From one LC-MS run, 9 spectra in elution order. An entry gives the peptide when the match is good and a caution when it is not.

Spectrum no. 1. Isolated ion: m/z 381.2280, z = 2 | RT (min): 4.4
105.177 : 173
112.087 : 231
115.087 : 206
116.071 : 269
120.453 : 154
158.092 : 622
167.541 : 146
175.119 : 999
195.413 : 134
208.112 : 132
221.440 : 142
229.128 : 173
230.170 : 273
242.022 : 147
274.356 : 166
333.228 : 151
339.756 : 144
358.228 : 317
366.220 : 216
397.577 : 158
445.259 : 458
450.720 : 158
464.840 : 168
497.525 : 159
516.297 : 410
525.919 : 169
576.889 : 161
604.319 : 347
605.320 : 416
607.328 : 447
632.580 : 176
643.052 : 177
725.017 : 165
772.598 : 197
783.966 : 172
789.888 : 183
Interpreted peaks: nothing assigned
Possible sequences: no peptide assigned

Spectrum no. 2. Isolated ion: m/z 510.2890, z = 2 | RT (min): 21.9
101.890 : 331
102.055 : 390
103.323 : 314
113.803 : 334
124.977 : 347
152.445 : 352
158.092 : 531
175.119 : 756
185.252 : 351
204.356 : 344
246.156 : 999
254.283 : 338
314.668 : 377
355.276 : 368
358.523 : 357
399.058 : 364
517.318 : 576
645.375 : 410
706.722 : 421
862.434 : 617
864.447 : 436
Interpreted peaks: nothing assigned
Possible sequences: unidentified

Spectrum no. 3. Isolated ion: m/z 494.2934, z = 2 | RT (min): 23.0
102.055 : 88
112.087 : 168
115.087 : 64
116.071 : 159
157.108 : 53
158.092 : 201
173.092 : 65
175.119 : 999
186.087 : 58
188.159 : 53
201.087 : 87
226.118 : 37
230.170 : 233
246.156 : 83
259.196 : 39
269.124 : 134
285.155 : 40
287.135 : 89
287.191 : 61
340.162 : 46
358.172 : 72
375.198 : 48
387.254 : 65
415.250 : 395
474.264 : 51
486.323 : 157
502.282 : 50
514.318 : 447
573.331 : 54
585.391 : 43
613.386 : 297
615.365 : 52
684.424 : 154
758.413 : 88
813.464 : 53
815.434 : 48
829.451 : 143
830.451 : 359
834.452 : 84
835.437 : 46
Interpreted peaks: {"y1 +R": 175.119, "y3 +AE": 375.198, "y4 +V": 474.264, "y5 +V": 573.331, "b1 +[TMT6plex]-G": 287.191, "b2 +Q": 415.250, "b3 +V": 514.318, "b4 +V": 613.386, "b5 +A": 684.424, "b6 +E": 813.464, "y1-H2O": 157.108, "y1-NH3": 158.092, "y2-NH3": 287.135, "y3-NH3": 358.172, "a1": 259.196, "a2": 387.254, "a3": 486.323, "a4": 585.391, "internal AE-CO": 173.092, "internal AE": 201.087, "immonium E": 102.055, "immonium R-NH3": 112.087, "cleaved tag": 230.170}
Possible sequences:
1. [TMT6plex]-GQVVAER - 85%
2. something else - 15%
Modified residues: a TMT 6/10/11-plex tag on the N-terminus
Molecular formula: C39[13C]4H75N12[15N]O13
Protein's organism: Oryctolagus cuniculus
Order taken from the database: none

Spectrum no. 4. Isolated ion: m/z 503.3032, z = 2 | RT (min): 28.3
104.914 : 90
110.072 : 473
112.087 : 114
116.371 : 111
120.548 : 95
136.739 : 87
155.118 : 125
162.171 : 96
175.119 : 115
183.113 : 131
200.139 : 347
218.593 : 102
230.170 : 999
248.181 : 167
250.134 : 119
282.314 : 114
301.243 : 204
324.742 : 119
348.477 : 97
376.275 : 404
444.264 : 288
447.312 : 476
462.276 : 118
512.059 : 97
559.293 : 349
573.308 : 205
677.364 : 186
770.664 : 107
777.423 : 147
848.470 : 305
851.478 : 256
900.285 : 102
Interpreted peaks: nothing assigned
Possible sequences: unidentified

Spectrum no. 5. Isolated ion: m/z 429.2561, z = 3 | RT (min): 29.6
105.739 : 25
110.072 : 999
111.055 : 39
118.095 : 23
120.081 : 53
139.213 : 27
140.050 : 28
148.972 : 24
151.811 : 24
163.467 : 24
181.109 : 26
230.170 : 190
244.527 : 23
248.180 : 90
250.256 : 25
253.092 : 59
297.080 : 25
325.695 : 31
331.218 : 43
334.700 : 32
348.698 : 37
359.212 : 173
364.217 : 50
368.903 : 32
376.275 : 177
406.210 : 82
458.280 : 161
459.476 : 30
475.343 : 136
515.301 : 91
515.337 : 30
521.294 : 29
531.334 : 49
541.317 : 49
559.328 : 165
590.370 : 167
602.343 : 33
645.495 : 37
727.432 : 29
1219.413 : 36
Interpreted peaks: {"y1 +K[TMT6plex]": 376.275, "y2 +V": 475.343, "y3 +D": 590.370, "y4 +H": 727.432, "y4++": 364.217, "b1 +[TMT6plex]-E": 359.212, "b2 +V": 458.280, "b3 +T": 559.328, "b4++ +H": 348.698, "b5++ +D": 406.210, "b3-H2O": 541.317, "a1": 331.218, "a3": 531.334, "internal HD": 253.092, "immonium H": 110.072, "cleaved tag": 230.170}
Possible sequences:
1. [TMT6plex]-EVTHDVK[TMT6plex] - 95%
Modified residues: a TMT 6/10/11-plex tag on the N-terminus and a TMT 6/10/11-plex tag on K7
Molecular formula: C51[13C]8H98N12[15N]2O17
Protein's organism: Oryctolagus cuniculus
Order taken from the database: none

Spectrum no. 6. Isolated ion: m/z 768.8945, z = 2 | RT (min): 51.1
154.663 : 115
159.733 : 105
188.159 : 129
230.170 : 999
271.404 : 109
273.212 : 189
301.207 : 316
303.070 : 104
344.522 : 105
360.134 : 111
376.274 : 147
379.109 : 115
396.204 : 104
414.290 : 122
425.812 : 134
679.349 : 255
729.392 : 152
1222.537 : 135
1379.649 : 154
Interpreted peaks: {"y1 +K[TMT6plex]": 376.274, "y4 +PGC[Methylthio]": 679.349, "b1 +[TMT6plex]-A": 301.207, "b2 +L": 414.290, "b5 +AED": 729.392, "a1": 273.212, "cleaved tag": 230.170}
Possible sequences:
1. [TMT6plex]-ALAEDEPGC[Methylthio]K[TMT6plex] - 90%
Modified residues: a TMT 6/10/11-plex tag on the N-terminus, methylthio (MMTS) blocking on C9 and a TMT 6/10/11-plex tag on K10
Molecular formula: C59[13C]8H111N13[15N]2O21S2
Protein's organism: Oryctolagus cuniculus
Order taken from the database: A3-D5, P7-C9

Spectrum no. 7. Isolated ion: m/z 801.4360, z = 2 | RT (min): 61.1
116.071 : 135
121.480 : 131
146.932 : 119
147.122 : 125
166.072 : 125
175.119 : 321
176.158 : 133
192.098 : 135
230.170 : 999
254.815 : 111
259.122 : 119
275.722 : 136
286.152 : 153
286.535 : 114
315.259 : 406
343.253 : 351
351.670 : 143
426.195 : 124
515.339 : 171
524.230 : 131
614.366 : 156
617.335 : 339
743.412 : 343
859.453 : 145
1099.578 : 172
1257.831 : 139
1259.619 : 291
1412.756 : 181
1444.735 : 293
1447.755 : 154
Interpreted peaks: {"y1 +R": 175.119, "y6": 617.335, "y8 +IE": 859.453, "y12": 1259.619, "b1 +[TMT6plex]-I": 343.253, "b4 +AEA": 614.366, "b5 +E": 743.412, "b8 +IEN": 1099.578, "y3-NH3": 286.152, "a1": 315.259, "a3": 515.339, "cleaved tag": 230.170}
Possible sequences:
1. [TMT6plex]-IAEAEIENLSGAR - 65%
2. something else - 35%

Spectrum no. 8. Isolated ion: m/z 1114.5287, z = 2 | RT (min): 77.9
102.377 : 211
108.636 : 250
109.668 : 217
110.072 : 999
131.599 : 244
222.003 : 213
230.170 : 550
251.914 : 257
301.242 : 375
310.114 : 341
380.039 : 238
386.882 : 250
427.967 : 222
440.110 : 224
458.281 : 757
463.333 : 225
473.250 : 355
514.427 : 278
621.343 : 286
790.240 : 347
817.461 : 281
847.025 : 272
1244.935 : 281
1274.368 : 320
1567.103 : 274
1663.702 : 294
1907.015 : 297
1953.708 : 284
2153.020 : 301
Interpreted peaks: nothing assigned
Possible sequences: none found

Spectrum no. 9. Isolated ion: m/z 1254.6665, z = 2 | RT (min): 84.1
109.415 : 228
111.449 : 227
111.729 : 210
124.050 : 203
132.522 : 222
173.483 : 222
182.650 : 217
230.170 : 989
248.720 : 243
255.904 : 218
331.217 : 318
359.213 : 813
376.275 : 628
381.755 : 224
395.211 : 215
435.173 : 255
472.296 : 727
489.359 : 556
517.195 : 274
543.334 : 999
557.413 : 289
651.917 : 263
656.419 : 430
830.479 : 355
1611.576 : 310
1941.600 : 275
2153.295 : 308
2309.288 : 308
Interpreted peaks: {"y1 +K[TMT6plex]": 376.275, "y2 +L": 489.359, "b1 +[TMT6plex]-E": 359.213, "b2 +L": 472.296, "b3 +A": 543.334, "b4 +L": 656.419, "b6 +SS": 830.479, "a1": 331.217, "cleaved tag": 230.170}
Possible sequences:
1. [TMT6plex]-ELALSSPEDLTQDFEDLK[TMT6plex] - 90%
Modified residues: a TMT 6/10/11-plex tag on the N-terminus and a TMT 6/10/11-plex tag on K18
Molecular formula: C105[13C]8H180N22[15N]2O39
Protein's organism: Oryctolagus cuniculus
Order taken from the database: P7-D16

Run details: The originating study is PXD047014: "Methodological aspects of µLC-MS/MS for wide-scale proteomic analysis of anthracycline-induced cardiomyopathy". Taxon: Oryctolagus cuniculus. The sample: strain: New Zealand White; material: left ventricular myocardium; tmt channels: daunorubicin-treated and saline control, 3 animals each. Digestion enzyme: trypsin. The mass spectrometer used was Q Exactive, with HCD as the fragmentation method.